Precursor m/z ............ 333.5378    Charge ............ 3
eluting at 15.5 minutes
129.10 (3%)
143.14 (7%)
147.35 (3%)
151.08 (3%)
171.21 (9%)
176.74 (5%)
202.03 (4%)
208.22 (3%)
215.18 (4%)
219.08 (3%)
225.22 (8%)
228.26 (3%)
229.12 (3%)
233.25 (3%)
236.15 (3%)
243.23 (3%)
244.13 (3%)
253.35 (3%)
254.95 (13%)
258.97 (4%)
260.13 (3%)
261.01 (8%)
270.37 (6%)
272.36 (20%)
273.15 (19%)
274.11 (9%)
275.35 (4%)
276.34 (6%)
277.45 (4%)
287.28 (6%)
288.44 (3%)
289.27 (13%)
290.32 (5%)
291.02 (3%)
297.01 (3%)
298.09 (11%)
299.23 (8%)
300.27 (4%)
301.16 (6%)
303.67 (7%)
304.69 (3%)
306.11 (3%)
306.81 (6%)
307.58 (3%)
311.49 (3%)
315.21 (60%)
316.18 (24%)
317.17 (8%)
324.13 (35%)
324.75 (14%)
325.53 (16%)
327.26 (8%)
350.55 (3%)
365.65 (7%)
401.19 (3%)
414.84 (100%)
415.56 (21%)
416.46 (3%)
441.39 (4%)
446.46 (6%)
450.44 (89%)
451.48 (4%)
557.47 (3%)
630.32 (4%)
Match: VAVVTKEPR [90%]
Molecular formula: C44H79N13O13 | Mass error: -0.5 ppm | Explained intensity: 34% | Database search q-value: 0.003 | Species: Butyrivibrio fibrisolvens | Observed mass: 997.592 Da | Residues the ladder does not order: T5-K6, P8-R9
Explained peaks:
272.36,y2
401.19,y3
630.32,y5
414.84,y7(2+)
450.44,y8(2+)
171.21,b2

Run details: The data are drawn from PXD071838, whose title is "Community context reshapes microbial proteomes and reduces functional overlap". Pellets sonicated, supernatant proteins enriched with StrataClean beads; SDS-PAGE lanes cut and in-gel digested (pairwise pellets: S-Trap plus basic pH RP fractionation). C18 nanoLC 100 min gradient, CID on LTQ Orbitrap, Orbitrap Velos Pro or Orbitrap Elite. Proteins were subjected to digestion with trypsin. Fragmentation was carried out by CID. Low-resolution MS/MS; allow 0.5 m/z on fragment masses.